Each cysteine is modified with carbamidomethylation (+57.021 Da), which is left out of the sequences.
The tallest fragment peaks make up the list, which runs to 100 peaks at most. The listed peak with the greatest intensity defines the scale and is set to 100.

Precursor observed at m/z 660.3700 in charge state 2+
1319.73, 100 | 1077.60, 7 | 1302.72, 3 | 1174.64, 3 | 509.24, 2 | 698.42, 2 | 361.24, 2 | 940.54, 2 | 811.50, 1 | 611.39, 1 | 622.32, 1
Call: LEHEISHLK(hib)K (confidence 40%)
Peaks accounted for: {"361.24": "y(2)", "509.24": "b(4)", "611.39": "y(4)", "622.32": "b(5)", "698.42": "y(5)", "811.50": "y(6)", "940.54": "y(7)", "1077.60": "y(8)", "1319.73": "parent"}

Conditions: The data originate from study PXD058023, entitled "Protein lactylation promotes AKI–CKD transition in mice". The sample is from Mus musculus. Recorded for this sample: material: kidney. The peptides come from proteins digested with trypsin. Note that the instrument was timsTOF Pro. Fragment peaks have been charge-reduced to 1+ wherever their charge could be determined.